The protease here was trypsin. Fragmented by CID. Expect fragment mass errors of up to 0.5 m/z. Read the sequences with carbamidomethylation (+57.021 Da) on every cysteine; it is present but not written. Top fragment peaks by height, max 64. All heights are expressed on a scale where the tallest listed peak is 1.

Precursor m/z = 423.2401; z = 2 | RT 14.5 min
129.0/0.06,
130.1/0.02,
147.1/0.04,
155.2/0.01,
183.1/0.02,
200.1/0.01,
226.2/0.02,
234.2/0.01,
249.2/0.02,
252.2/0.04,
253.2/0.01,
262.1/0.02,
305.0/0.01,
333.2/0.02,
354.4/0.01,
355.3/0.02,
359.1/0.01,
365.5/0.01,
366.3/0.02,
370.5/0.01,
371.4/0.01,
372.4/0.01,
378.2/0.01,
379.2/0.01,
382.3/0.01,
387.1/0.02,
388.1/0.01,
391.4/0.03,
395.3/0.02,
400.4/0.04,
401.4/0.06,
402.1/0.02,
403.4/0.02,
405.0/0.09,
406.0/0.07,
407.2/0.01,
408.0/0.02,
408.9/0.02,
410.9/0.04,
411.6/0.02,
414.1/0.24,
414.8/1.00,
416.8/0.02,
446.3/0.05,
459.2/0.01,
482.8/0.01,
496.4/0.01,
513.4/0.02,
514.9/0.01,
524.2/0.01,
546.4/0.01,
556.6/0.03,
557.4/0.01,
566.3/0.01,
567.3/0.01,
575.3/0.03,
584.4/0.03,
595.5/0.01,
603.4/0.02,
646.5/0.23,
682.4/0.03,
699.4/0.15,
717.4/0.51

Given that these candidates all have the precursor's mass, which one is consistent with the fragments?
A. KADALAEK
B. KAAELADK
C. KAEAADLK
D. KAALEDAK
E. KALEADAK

Answer: B
Looking at matched b and y ions, we get 6 for A, 13 for B, 8 for C, 9 for D and 8 for E.

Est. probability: 99%
Peak annotations:
- 147.1: y1
- 262.1: y2
- 446.3: y4
- 575.3: y5
- 646.5: y6
- 717.4: y7
- 584.4: b6
- 699.4: b7
- 682.4: b7-NH3
- 414.1: prec-H2O++